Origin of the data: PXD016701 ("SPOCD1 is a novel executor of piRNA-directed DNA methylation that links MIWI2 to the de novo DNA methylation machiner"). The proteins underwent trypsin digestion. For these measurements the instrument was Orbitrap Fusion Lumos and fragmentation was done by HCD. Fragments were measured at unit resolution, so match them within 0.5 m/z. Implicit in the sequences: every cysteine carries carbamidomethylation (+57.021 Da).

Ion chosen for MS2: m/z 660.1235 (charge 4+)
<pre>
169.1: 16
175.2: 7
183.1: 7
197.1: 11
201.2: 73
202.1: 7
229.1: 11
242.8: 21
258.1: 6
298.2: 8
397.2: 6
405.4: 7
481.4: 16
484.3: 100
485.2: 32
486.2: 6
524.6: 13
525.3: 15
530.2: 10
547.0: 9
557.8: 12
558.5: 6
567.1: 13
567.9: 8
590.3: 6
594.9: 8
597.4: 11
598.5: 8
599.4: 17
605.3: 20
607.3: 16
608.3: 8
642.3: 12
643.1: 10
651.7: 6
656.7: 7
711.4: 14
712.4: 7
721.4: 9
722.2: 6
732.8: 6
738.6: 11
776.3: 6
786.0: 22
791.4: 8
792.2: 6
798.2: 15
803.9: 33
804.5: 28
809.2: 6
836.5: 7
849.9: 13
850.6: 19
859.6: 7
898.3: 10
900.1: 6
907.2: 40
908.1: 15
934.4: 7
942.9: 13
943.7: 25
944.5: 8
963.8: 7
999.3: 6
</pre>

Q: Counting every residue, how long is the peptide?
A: Number of residues: 24.

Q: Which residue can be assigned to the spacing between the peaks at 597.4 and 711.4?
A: The gap comes to 114.0. The residue that fits is asparagine (N), residue mass 114.0.

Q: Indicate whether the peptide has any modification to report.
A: No, none.

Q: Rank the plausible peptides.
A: DIPVTVQPGKGIHVVEEQNLPLVR, probability 0.99

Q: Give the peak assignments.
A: 175.2 (y(1)); 201.2 (a(2)); 229.1 (b(2)); 242.8 (y(4) 2+); 298.2 (a(3)); 397.2 (a(4)); 481.4 (b(14) 3+); 484.3 (y(4)); 485.2 (y(4) 13C); 547.0 (b(11) 2+); 597.4 (y(5)); 607.3 (b(6)-H2O); 608.3 (b(6)-H2O 13C); 711.4 (y(6)); 712.4 (y(6) 13C); 721.4 (b(14) 2+); 738.6 (y(20) 3+); 803.9 (y(22) 3+); 850.6 (b(8)); 900.1 (b(17) 2+); 907.2 (b(9)); 908.1 (b(9) 13C); 942.9 (y(17) 2+)

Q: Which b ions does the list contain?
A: b2, b8, b9, b11, b14 and b17.